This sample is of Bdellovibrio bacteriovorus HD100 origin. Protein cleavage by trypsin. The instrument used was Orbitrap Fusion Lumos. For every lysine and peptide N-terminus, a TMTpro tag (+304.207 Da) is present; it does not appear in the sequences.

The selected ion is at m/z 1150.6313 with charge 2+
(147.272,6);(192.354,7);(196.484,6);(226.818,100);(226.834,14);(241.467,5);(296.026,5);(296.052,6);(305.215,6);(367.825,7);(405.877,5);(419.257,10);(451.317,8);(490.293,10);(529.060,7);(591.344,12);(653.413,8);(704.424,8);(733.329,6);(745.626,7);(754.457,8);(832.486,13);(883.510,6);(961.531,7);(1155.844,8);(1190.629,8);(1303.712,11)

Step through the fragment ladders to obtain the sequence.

The neutral mass is 2299.248 Da for the 2+ precursor at m/z 1150.6313.

y ions read from the C-terminal end; the starting point is water plus a proton (19.018):
y1 451.317: +432.299 = K(+304.21)
y3 653.413: +202.096 = a gap that could be A + M, or C + V, or T + T
y4 754.457: +101.044 = T
y5 883.510: +129.053 = E
Final y -> MH+: 1416.75 = a stretch that the mass alone does not identify

The b series goes from the N-terminus, and its starting value is a proton (1.007):
b1 419.257: +418.250 = N with the terminal +304.21
b2 490.293: +71.036 = A
b3 591.344: +101.051 = T
b4 704.424: +113.080 = L/I
b5 832.486: +128.062 = Q
b6 961.531: +129.045 = E
b8 1190.629: +229.098 = a gap that could be Q + T
b9 1303.712: +113.083 = L/I

Given the precursor mass, the b ion at 1303.712 and the y ion at 883.510 break bonds that are 114.04 apart: N

That gives NATLQE[229.098 Da]LNET[202.096 Da]K; these steps do not settle the rest. Any L could be I.

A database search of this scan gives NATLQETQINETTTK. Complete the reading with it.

The gap of 229.098 is TQ, calculated 229.106.
The gap of 202.096 is TT, calculated 202.095.
Calculated mass 2299.252 Da; observed 2299.248 Da.

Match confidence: 99%
Fragment annotation: whole tag at 305.215 | b1 at 419.257 | y1 at 451.317 | b2 at 490.293 | b3 at 591.344 | y3 at 653.413 | b4 at 704.424 | y4 at 754.457 | b5 at 832.486 | y5 at 883.510 | b6 at 961.531 | b8 at 1190.629 | b9 at 1303.712